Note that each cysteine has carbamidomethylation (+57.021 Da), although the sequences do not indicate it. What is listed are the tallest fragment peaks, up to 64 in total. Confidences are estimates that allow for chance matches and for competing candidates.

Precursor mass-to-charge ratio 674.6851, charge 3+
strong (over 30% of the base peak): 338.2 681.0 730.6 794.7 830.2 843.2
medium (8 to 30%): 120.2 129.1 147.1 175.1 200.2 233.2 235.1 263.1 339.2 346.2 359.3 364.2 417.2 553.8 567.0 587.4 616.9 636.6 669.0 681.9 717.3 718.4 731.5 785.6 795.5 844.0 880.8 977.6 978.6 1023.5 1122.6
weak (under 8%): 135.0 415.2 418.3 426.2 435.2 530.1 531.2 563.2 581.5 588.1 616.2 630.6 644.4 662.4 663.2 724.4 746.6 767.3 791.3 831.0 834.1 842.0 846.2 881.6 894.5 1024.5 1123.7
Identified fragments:
| m/z | ion |
|---|---|
| 175.1 | y1 |
| 338.2 | y2 |
| 567.0 | y10++ |
| 681.0 | y12++ |
| 730.6 | y13++ |
| 794.7 | y14++ |
| 530.1 | y14+++ |
| 830.2 | y15++ |
| 553.8 | y15+++ |
| 880.8 | y16++ |
| 587.4 | y16+++ |
| 636.6 | y17+++ |
| 263.1 | b2 |
| 364.2 | b3 |
| 563.2 | b5 |
| 662.4 | b6 |
| 791.3 | b7 |
| 843.2 | b16++ |
| 346.2 | b3-H2O |
| 417.2 | b4-H2O |
| 644.4 | b6-H2O |
| 834.1 | b16-H2O++ |
| 235.1 | a2 |
| 785.6 | b15++ or y14-H2O++ |
| 669.0 | p-H2O+++ |
| 120.2 | imm(F) |
| 418.3 | b4-H2O iso1 |
Top candidate: DFTAKVEVAGLQPGRDYR
Conf.: almost certain
Modified residues: none | Chemical formula: C89H140N26O28 | Theoretical neutral mass: 2021.0330 Da | Intensity explained: 67% | Bond coverage: 10 of 17 | Measured neutral mass: 2021.033 Da | Order not shown by the fragments: A9-D16

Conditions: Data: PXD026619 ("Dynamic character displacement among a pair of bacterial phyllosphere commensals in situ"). Species in the dataset: Rhizobium sp. Leaf68 and Sphingomonas sp. Leaf257. The proteins were cleaved with trypsin. Which instrument and fragmentation? Orbitrap Fusion and HCD. Low-resolution MS/MS; allow 0.5 m/z on fragment masses.